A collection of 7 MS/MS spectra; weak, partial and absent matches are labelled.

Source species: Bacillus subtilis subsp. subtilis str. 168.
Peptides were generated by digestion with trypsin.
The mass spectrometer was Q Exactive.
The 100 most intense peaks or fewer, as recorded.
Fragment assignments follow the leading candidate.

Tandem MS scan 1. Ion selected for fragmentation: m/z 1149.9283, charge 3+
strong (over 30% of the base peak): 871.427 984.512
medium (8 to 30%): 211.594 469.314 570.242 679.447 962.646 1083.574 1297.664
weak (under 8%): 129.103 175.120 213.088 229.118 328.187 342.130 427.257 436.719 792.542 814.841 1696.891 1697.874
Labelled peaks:
* 175.120 = y1 +R
* 328.187 = b3 +VDL
* 871.427 = b16^2
* 984.512 = b18^2 +LL
* 229.118 = DL internal
Proposed sequence: VDLSFESPLSSDTIHLLLGGSVGDVAATGSFSIR [60%] or anything else [40%]

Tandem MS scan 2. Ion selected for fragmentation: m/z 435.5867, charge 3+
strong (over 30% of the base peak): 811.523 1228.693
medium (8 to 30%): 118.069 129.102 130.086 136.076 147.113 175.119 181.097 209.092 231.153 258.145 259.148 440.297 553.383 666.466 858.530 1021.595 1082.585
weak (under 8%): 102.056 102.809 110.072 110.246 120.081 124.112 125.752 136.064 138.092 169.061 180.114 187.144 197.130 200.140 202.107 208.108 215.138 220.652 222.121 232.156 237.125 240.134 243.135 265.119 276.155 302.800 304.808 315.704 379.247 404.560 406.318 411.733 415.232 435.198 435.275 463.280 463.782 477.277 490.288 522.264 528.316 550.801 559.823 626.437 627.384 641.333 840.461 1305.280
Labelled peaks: nothing assigned
Proposed sequence: unknown

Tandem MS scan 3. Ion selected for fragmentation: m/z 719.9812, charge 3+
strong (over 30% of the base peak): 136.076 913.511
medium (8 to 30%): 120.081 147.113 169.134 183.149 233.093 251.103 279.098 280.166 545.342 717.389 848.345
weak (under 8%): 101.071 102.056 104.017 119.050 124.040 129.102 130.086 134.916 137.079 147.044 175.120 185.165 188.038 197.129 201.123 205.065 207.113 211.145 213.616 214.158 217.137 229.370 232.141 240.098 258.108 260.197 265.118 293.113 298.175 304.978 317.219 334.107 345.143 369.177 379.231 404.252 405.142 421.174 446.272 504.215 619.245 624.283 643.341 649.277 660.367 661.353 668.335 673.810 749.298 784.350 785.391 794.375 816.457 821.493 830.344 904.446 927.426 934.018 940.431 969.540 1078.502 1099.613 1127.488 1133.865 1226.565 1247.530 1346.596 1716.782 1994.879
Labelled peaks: nothing assigned
Proposed sequence: unidentified

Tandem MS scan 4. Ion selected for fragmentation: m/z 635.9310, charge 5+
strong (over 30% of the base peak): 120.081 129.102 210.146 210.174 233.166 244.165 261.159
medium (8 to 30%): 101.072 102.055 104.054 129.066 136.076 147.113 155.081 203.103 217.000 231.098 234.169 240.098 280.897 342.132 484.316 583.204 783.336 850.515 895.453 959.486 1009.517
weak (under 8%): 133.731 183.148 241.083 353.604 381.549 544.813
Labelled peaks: nothing assigned
Proposed sequence: unknown

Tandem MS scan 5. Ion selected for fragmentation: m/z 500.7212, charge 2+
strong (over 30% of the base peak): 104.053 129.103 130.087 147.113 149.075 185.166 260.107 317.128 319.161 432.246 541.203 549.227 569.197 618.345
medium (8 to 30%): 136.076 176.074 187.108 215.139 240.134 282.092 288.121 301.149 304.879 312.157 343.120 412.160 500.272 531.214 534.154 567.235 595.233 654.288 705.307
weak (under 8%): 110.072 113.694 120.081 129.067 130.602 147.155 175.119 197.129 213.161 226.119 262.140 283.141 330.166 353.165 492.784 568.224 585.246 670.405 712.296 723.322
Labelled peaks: nothing assigned
Proposed sequence: no confident match

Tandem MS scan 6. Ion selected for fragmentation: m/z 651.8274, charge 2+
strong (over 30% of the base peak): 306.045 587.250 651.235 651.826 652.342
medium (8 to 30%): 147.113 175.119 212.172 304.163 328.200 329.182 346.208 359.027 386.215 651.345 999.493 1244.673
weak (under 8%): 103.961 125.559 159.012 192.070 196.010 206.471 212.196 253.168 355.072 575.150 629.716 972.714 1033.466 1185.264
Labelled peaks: nothing assigned
Proposed sequence: unknown

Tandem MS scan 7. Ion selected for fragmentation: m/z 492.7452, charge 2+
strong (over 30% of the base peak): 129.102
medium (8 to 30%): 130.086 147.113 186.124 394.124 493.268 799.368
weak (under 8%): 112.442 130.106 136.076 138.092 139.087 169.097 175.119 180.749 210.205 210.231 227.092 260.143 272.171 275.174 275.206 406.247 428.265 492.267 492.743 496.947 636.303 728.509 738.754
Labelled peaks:
* 147.113 = y1 +K
* 275.206 = y2 +K
* 406.247 = y3 +M
* 636.303 = y5 +DD
* 799.368 = y6 +Y
* 186.124 = b2 +GK
* 129.102 = y1-H2O
* 130.086 = y1-NH3
* 169.097 = b2-NH3
* 492.743 = prec^2
* 394.124 = YDD internal
* 136.076 = imm(Y)
* 130.106 = y1-H2O M+1
Proposed sequence: GKYDDMKK [95%]